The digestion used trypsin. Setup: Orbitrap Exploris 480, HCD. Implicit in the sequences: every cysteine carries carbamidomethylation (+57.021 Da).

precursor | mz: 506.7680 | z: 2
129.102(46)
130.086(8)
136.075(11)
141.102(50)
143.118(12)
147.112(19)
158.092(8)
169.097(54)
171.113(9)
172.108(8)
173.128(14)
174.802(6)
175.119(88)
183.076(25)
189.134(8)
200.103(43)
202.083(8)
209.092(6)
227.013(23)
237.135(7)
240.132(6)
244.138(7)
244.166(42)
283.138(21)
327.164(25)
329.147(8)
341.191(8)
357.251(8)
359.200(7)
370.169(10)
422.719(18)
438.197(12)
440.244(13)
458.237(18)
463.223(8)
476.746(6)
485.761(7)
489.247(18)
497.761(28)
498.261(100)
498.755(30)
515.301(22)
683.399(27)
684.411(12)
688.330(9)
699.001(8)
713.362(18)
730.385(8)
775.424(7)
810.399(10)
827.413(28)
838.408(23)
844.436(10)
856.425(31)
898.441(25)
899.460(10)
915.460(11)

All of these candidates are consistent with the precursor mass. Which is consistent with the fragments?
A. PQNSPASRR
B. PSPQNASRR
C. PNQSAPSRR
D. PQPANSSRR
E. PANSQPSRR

Option E: PANSQPSRR.

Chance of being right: 99%
Peak labels:
- 175.119: y1
- 515.301: y4
- 730.385: y6
- 844.436: y7
- 422.719: y7^2+
- 915.460: y8
- 458.237: y8^2+
- 169.097: b2
- 283.138: b3
- 370.169: b4
- 838.408: b8
- 158.092: y1-17
- 713.362: y6-17
- 827.413: y7-17
- 898.441: y8-17
- 141.102: a2
- 497.761: precursor-18^2+
- 202.083: int NS
- 244.138: int SR
- 341.191: int PSR